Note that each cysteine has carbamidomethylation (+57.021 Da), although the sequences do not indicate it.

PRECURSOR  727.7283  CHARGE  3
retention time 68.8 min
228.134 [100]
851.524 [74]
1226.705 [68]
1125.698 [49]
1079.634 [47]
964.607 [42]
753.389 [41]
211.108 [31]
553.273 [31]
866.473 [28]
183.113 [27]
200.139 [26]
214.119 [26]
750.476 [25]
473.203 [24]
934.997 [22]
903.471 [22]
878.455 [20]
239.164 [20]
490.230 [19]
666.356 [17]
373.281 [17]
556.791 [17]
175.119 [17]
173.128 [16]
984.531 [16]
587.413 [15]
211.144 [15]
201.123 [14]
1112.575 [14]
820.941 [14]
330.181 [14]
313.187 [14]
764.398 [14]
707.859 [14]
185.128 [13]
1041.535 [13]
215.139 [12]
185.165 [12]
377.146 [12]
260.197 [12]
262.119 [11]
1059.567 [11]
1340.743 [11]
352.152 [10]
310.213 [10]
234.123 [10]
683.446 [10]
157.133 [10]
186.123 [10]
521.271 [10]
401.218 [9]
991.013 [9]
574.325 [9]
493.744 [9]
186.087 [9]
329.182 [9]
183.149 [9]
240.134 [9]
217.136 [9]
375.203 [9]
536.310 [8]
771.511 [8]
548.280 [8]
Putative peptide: VNVLDLIVLTDYNNRTYR (0.99)
Mass error: +1.9 ppm
Intensity explained: 15%
Bonds covered: 8 of 17
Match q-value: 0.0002
Protein match: Protein piwi (piwi, Q9VKM1)
Position in protein: 284-301
Organism: Drosophila melanogaster
Neutral mass: 2180.163 Da
Fragment annotation: 175.119 -> y1; 493.744 -> y7++; 707.859 -> y11++; 764.398 -> y12++; 820.941 -> y13++; 878.455 -> y14++; 934.997 -> y15++; 984.531 -> y16++; 214.119 -> b2; 313.187 -> b3; 1340.743 -> b12-H2O; 186.123 -> a2

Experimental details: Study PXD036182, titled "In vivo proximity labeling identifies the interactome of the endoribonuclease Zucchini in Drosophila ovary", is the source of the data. Sample: Drosophila melanogaster. Conditions of this sample: material: ovary; genotype: transgenic Zucchini-TurboID; treatment: bait: Zucchini-TurboID; extract: streptavidin-enriched biotinylated peptides. The protease used was trypsin. How were the spectra acquired? On Orbitrap Eclipse, using HCD.